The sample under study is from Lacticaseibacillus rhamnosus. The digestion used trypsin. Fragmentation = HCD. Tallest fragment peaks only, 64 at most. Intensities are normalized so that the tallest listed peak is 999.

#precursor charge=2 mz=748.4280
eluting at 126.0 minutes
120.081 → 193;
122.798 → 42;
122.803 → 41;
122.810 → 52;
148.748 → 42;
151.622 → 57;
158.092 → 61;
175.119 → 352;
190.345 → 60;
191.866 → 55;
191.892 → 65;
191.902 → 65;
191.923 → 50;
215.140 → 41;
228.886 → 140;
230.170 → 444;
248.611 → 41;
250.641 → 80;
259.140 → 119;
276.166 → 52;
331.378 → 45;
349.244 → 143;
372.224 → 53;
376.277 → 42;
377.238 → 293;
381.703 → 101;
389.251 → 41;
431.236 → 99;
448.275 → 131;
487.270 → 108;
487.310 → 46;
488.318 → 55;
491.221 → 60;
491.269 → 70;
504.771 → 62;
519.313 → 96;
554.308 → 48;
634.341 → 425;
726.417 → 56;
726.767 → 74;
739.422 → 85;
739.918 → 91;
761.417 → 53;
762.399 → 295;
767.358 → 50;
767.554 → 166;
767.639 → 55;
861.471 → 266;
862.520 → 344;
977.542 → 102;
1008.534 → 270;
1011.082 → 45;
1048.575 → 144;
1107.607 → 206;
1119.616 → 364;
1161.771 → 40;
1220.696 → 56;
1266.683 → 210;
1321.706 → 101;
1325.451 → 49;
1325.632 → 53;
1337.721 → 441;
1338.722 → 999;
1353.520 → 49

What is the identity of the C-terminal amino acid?
R, that is, arginine.

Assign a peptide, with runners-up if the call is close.
[TMT6plex]-FAADQVFVITR
Conf.: 0.99

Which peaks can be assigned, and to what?
120.081 F immonium, 158.092 y_1-NH3, 175.119 y_1, 215.140 internal IT, 230.170 tag ion, 259.140 y_2-NH3, 276.166 y_2, 349.244 a_1, 372.224 y_3-NH3, 377.238 b_1, 389.251 y_3, 448.275 b_2, 488.318 y_4, 519.313 b_3, 634.341 b_4, 739.422 precursor-H2O(2+), 739.918 precursor-NH3(2+), 762.399 b_5, 861.471 b_6, 862.520 y_7, 977.542 y_8, 1008.534 b_7, 1048.575 y_9, 1107.607 b_8, 1119.616 y_10, 1220.696 b_9

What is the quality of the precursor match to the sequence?
Against the calculated m/z of 748.4272, the error is +1.1 ppm.

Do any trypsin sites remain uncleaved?
There are none.

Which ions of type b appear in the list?
b1, b2, b3, b4, b5, b6, b7, b8 and b9.